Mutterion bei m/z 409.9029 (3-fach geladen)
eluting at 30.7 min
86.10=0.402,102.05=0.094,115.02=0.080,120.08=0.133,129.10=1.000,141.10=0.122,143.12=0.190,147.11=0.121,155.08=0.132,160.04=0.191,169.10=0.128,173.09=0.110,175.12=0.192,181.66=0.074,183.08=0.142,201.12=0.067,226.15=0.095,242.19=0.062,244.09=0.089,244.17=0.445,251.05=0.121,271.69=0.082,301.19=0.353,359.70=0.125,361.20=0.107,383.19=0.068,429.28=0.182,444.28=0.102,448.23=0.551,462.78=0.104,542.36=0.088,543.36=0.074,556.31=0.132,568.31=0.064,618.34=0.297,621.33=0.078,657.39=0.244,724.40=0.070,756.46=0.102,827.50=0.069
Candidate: LKGDVD[+57.0215]VSLPK - very low; else LKGD[+57.0215]VDVSLPK - very low
The doubt is over which residue is modified.
Observed mass: 1226.687 Da
Matched peaks, assuming the first:
86.10=0.402 (imm(L/I)),102.05=0.094 (none),115.02=0.080 (none),120.08=0.133 (none),129.10=1.000 (y1-H2O),141.10=0.122 (b3-H2O²⁺),143.12=0.190 (none),147.11=0.121 (y1),155.08=0.132 (none),160.04=0.191 (none),169.10=0.128 (none),173.09=0.110 (none),175.12=0.192 (none),181.66=0.074 (none),183.08=0.142 (none),201.12=0.067 (none),226.15=0.095 (y2-H2O),242.19=0.062 (b2),244.09=0.089 (none),244.17=0.445 (y2),251.05=0.121 (none),271.69=0.082 (none),301.19=0.353 (none),359.70=0.125 (none),361.20=0.107 (none),383.19=0.068 (none),429.28=0.182 (none),444.28=0.102 (y4),448.23=0.551 (none),462.78=0.104 (none),542.36=0.088 (none),543.36=0.074 (y5),556.31=0.132 (none),568.31=0.064 (none),618.34=0.297 (none),621.33=0.078 (none),657.39=0.244 (none),724.40=0.070 (none),756.46=0.102 (none),827.50=0.069 (none)

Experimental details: The sample material stems from Mus musculus. Conditions of this sample: material: keratinocytes; genotype: Cre-inducible TurboID-MAP3K1 transgenic. Digestion of the proteins employed trypsin. Instrument: Orbitrap Eclipse, HCD.